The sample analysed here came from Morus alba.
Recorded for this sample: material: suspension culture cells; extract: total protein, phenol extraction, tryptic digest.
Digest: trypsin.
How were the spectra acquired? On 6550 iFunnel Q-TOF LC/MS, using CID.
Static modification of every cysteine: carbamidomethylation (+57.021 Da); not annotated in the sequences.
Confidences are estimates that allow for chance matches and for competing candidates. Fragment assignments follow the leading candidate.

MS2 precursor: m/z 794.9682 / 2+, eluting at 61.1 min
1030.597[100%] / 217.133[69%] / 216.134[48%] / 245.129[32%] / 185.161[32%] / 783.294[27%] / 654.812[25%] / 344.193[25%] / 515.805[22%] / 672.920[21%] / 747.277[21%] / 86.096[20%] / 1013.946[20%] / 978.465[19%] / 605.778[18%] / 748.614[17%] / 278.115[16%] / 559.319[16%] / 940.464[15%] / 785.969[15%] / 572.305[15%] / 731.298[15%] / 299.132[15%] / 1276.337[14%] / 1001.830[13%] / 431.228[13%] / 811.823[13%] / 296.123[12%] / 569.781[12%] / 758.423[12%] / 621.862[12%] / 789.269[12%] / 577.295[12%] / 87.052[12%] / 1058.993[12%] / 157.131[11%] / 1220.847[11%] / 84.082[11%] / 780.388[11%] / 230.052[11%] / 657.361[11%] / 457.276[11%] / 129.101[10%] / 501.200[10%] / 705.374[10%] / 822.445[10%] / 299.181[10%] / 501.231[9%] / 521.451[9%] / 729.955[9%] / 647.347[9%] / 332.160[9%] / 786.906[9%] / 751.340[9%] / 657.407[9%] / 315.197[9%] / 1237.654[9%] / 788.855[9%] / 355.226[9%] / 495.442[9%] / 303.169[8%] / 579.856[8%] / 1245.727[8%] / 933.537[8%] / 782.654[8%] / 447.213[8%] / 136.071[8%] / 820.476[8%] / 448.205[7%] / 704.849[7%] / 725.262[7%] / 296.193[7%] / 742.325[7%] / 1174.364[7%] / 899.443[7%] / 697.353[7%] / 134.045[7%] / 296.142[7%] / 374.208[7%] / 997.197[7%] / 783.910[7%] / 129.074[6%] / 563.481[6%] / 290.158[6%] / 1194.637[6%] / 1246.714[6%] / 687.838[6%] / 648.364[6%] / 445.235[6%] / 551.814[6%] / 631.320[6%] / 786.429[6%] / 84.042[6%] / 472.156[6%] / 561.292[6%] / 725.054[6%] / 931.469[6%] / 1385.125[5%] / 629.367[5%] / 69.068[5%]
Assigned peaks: y2 303.169; y3 374.208; y6 657.407; y7 820.476; y8 933.537; y9 1030.597; y9(2+) 515.805; y10(2+) 579.856; y11 1245.727; b2 245.129; b3 344.193; b4 431.228; b5 559.319; b10(2+) 551.814; a2 217.133; precursor-H2O(2+) 785.969; int(VSK) 315.197; L/I immonium 86.096
Potential peptides:
1. MIVSKPLYVALAQR - very strong
Modified residues: none; Elemental formula: C73H125N19O18S; Calculated mass: 1587.9171 Da; Bonds covered: 10 of 13; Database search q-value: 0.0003; Measured neutral mass: 1587.922 Da